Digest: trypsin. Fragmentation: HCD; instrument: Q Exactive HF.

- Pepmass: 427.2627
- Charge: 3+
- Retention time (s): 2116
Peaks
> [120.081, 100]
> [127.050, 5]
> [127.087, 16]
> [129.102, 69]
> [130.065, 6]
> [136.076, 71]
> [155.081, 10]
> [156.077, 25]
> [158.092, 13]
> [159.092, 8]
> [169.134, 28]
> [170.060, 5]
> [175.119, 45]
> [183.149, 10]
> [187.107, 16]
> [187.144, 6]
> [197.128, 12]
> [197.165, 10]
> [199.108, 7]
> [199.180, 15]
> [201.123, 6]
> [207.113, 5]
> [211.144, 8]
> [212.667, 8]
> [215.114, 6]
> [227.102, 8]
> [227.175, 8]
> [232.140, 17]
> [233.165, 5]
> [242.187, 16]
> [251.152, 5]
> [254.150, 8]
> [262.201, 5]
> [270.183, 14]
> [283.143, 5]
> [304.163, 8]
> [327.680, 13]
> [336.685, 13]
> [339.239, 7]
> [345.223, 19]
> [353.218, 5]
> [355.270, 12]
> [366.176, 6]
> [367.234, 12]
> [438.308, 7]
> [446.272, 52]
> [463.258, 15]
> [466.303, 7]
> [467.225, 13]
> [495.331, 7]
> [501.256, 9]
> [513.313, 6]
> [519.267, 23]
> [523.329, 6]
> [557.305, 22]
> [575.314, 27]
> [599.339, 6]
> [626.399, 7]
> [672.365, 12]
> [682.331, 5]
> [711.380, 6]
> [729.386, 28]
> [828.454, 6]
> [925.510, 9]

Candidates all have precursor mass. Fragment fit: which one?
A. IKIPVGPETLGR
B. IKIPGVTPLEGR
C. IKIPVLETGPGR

IKIPVGPETLGR, option A.

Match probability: 99%
Interpreted peaks: y1 (175.119), y2 (232.140), y3 (345.223), y4 (446.272), y5 (575.314), y6 (672.365), y6++ (336.685), y7 (729.386), y8 (828.454), y9 (925.510), y9++ (463.258), b2 (242.187), b3 (355.270), y1-NH3 (158.092), y2-NH3 (215.114), y5-H2O (557.305), y6-H2O++ (327.680), y7-H2O (711.380), b3-H2O++ (169.134), int(PVG) (254.150), int(KIP) (339.239), int(IPVG) (367.234), int(KIPV) (438.308)